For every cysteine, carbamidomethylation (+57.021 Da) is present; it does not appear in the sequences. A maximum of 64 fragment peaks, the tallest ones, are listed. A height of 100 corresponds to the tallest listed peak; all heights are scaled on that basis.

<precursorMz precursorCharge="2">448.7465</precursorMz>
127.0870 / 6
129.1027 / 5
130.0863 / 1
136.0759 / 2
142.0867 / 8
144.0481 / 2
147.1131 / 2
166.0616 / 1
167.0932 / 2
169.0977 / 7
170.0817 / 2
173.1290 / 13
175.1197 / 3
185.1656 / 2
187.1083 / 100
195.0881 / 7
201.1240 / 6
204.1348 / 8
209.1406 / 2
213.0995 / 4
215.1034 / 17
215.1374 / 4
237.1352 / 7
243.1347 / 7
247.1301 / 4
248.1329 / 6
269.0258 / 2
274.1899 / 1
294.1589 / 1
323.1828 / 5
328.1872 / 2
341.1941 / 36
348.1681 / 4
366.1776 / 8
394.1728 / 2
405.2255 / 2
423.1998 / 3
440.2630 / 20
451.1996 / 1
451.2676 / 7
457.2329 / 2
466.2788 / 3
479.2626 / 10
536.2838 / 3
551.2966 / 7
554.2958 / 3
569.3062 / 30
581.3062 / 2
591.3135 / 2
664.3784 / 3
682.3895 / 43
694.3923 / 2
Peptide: DVIEVHGK
Confidence: 0.99
Elemental formula: C39H65N11O13; Intensity explained: 78%; Cleavages seen: 6 of 7; From protein: Alpha-crystallin B chain (CRYAB, P02511); Position in protein: 96-103; Protein's organism: Homo sapiens; Neutral mass: 895.478 Da
Fragment annotation: [(147.11, "y1"), (204.13, "y2"), (341.19, "y3"), (440.26, "y4"), (569.31, "y5"), (682.39, "y6"), (215.10, "b2"), (328.19, "b3"), (457.23, "b4"), (129.10, "y1-18"), (130.09, "y1-17"), (323.18, "y3-18"), (551.30, "y5-18"), (664.38, "y6-18"), (187.11, "a2"), (167.09, "int(HG-28)"), (195.09, "int(HG)"), (209.14, "int(VH-28)"), (215.14, "int(IE-28)"), (237.14, "int(VH)"), (243.13, "int(IE)"), (294.16, "int(VHG)"), (348.17, "int(EVH-18)"), (366.18, "int(EVH)"), (423.20, "int(EVHG)"), (479.26, "int(IEVH)")]

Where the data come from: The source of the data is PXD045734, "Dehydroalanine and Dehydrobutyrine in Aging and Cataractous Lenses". Source species: Homo sapiens. Experimental condition: material: lens fiber cells; extract: urea-insoluble fraction. Proteins were digested with trypsin. How were the spectra acquired? On Q Exactive, using HCD.